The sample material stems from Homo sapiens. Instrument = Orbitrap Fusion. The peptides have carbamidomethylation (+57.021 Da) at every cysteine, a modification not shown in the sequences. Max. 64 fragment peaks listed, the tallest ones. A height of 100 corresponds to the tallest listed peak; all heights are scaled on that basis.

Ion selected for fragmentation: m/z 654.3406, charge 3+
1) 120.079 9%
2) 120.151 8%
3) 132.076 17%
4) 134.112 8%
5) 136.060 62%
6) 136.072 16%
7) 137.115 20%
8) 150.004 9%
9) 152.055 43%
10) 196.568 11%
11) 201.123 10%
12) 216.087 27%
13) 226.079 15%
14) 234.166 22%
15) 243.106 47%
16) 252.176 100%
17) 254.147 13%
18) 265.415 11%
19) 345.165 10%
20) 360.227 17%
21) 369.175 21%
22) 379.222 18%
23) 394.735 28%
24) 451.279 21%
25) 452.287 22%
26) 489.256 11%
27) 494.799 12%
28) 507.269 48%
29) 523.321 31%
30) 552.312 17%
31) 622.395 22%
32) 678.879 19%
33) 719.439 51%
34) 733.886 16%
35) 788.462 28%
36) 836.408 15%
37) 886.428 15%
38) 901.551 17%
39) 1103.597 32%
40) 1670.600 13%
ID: NQK[Label:13C(6)15N(2)]QPGVDSLS[Phospho]PVASLPK[Label:13C(6)15N(2)]
Match probability: 0.99
Not ruled out: none
Modifications: a heavy SILAC label on K3, phosphorylation on S11 and a heavy SILAC label on K18
Elemental formula: C69[13C]12H138N19[15N]4O30P
Calculated mass: 1960.0002 Da
Intensity explained: 70%
Bond coverage: 9 of 17
Precursor neutral mass: 1960.000 Da
Residues the ladder does not order: N1-Q2, P5-L10, S15-L16, P17-K18
What each peak is: 137.115: y1-H2O, 201.123: internal-SL, 226.079: b2-NH3, 234.166: y2-H2O, 243.106: b2, 252.176: y2, 254.147: internal-PGV, 360.227: y7 2+, 369.175: internal-PGVD, 379.222: b3, 394.735: y8-H3PO4 2+, 451.279: y9-H3PO4 2+, 452.287: y4, 489.256: b4-H2O, 494.799: y10-H3PO4 2+, 507.269: b4, 523.321: y5, 552.312: y11-H3PO4 2+, 622.395: y6, 678.879: y14-H3PO4 2+, 719.439: y7, 788.462: y8-H3PO4, 886.428: y8, 901.551: y9-H3PO4, 1103.597: y11-H3PO4